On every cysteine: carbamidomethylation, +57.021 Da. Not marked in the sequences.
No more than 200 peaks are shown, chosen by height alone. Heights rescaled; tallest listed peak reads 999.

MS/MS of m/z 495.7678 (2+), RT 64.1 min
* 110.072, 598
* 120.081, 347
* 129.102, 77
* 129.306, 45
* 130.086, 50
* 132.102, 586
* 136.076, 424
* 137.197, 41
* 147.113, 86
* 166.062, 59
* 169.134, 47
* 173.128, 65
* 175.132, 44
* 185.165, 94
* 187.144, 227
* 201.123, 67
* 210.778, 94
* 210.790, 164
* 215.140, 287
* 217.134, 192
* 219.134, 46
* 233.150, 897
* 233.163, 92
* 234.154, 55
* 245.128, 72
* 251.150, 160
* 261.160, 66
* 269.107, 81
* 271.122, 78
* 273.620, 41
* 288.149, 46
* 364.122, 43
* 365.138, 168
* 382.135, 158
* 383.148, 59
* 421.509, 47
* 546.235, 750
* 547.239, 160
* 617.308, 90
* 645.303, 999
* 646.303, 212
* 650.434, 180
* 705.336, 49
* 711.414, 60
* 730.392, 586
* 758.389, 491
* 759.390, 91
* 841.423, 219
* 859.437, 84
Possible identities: {"MREEVITL": 0.99}
Molecular formula: C42H75N11O14S; Theoretical neutral mass: 989.5216 Da; Precursor error: -0.5 ppm; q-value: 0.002; Residues whose order the peaks leave open: M1-R2
Labelled peaks: 132.102 [y1+]; 215.140 [y2-H2O+]; 233.150 [y2+]; 234.154 [y2+ isotope]; 271.122 [b2-NH3+]; 273.620 [b4++]; 288.149 [b2+]; 546.235 [b4+]; 547.239 [b4+ isotope]; 617.308 [a5+]; 645.303 [b5+]; 646.303 [b5+ isotope]; 730.392 [a6+]; 758.389 [b6+]; 759.390 [b6+ isotope]; 841.423 [b7-H2O+]; 859.437 [b7+]

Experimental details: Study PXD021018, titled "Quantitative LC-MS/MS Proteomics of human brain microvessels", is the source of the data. Material from Homo sapiens was analysed. Proteins were proteolysed with trypsin. Measured on Q Exactive HF (HCD).